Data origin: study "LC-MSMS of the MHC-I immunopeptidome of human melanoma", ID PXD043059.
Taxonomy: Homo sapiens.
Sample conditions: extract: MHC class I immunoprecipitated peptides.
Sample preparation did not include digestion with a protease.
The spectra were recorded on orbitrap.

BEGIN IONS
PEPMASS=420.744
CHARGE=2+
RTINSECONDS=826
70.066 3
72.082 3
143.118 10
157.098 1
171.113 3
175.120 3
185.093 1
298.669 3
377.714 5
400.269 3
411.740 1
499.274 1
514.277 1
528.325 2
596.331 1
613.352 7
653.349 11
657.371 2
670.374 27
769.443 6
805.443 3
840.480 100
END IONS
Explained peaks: 840.480: precursor; 670.374: y(7); 653.349: y(7)-17; 143.118: a(2); 613.352: y(6); 769.443: y(8); 171.113: b(2); 298.669: y(6)-17^2; 70.066: imm P; 175.120: y(1); 72.082: imm V; 499.274: y(5)-17; 596.331: y(6)-17; 157.098: int(VG); 411.740: precursor-18^2
Shortlist:
- AVGPGGRAR 0.99
Intensity explained: 92%; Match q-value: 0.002; Protein: Runt-related transcription factor 3 (RUNX3, Q13761); Residues: 41-49; Protein's organism: Homo sapiens; Precursor neutral mass: 839.473 Da; Residues whose order the peaks leave open: P4-A8